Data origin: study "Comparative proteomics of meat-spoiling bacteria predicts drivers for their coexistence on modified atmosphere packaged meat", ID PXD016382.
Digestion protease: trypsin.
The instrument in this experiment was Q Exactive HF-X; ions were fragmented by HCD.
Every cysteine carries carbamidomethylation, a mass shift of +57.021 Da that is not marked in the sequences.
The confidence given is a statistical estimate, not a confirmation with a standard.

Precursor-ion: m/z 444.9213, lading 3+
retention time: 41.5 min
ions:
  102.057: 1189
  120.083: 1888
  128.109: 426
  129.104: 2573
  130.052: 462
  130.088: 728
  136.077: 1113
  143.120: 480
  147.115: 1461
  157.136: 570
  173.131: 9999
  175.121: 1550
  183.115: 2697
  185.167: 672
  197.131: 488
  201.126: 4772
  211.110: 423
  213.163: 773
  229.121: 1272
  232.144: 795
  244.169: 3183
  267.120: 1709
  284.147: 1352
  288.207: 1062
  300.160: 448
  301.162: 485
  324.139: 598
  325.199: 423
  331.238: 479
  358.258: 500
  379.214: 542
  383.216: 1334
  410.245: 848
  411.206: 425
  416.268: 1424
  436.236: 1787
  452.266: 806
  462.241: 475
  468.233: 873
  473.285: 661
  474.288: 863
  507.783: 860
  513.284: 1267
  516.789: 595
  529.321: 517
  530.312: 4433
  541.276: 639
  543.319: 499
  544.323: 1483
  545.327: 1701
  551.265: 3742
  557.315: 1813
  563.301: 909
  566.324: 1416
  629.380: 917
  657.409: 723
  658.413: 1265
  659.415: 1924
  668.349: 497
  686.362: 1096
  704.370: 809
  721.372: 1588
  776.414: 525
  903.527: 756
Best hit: ELKGFEVNQLR (99%)
Modifications: none
Theoretical neutral mass: 1331.7197 Da
Precursor error: +16.7 ppm
Bonds covered: 5 of 10
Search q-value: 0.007
Precursor neutral mass: 1331.742 Da
Residues the ladder does not order: E1-E6
Interpreted peaks: a1 = 102.057 | F immonium = 120.083 | y1 = 175.121 | y2 = 288.207 | b4-H2O = 410.245 | y3 = 416.268 | internal KGFE = 462.241 | y4-NH3 = 513.284 | y4 = 530.312 | b5-H2O = 557.315 | y5 = 629.380 | b6-H2O = 686.362 | b6 = 704.370